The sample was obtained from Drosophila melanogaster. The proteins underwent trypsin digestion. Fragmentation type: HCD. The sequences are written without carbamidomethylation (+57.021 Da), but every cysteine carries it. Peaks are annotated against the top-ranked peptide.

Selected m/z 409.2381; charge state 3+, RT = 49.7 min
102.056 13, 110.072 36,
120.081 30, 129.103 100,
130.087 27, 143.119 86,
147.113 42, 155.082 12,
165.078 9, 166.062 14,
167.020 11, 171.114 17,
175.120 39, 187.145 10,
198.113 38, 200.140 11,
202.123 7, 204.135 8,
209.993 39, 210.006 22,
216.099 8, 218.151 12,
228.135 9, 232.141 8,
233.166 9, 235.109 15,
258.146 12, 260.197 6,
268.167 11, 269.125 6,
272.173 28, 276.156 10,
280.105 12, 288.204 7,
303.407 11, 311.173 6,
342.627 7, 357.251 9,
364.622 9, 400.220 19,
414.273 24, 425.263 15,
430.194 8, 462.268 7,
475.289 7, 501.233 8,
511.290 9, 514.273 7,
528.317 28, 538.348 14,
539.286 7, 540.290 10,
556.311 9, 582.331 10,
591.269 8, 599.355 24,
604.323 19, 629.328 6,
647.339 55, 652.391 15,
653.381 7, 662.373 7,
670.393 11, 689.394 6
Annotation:
  147.113 y1+ +K
  260.197 y2+ +L
  357.251 y3+ +P
  414.273 y4+ +G
  528.317 y5+ +N
  599.355 y6+ +A
  670.393 y7+ +A
  400.220 y8++ +E
  200.140 b2+ +AK
  556.311 b5+ +VQE
  129.103 y1-H2O+
  130.087 y1-NH3+
  511.290 y5-NH3+
  582.331 y6-NH3+
  539.286 b5-NH3+
  268.167 internal-GPL
  269.125 internal-NGP
  102.056 E immonium
Candidate peptides:
* AKVQEAANGPLK (prob. 99%)
Molecular formula: C53H92N16O17
Calculated mass: 1224.6826 Da
Bonds covered: 9 of 11
Protein: Glyceraldehyde-3-phosphate dehydrogenase 2 (Gapdh2, P07487)
Precursor neutral mass: 1224.692 Da